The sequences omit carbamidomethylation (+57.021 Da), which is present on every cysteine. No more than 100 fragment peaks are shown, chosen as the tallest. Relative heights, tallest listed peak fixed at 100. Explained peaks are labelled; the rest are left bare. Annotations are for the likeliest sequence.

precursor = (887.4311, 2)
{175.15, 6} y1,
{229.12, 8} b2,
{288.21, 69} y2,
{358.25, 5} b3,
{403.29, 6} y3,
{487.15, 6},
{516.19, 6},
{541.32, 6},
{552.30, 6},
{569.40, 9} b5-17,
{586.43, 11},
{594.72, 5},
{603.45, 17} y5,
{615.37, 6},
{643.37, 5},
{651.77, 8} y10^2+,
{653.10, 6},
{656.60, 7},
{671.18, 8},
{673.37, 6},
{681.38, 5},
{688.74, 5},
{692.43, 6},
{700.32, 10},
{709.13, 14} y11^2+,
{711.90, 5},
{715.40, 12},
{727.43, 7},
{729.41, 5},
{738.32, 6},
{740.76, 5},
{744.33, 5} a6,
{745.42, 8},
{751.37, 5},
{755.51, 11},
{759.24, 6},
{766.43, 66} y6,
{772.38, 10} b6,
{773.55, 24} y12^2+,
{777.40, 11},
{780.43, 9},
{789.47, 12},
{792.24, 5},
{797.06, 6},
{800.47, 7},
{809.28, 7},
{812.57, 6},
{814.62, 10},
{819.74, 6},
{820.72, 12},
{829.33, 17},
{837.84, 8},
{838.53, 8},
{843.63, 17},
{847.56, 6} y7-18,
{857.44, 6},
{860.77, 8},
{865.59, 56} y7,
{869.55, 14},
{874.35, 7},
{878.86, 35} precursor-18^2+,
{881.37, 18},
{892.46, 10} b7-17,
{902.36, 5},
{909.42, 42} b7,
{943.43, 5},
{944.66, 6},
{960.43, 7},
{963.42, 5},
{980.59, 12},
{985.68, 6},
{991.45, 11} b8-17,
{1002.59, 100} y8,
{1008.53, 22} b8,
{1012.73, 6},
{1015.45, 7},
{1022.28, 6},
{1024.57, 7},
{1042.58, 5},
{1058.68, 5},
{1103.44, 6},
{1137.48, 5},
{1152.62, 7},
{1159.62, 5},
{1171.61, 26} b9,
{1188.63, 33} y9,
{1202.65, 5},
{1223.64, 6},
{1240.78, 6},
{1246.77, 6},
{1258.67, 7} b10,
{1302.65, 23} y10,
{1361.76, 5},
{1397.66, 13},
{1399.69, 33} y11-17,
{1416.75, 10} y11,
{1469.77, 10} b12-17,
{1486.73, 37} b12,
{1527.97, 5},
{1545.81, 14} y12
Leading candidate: VEENNWHVYSLDLR
Conf.: 99%
Modified residues: none | Chemical formula: C79H116N22O25 | Error: -0.3 ppm | Share of listed intensity explained: 58% | Observed mass: 1772.848 Da | Residues whose order the peaks leave open: V1-E2

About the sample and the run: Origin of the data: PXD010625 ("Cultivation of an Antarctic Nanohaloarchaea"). Sample conditions: run type: fraction series; organism: Candidatus Nanohaloarchaeum antarcticus with Halorubrum lacusprofundi (enrichment co-culture); material: cells (whole cell protein extract); extract: SDS-PAGE gel slice, in-gel trypsin digest; fraction: gel slice 95-175 kDa. Cleaved with trypsin. The data come from Orbitrap Fusion Lumos. MS2 resolution: low (0.5 m/z tolerance).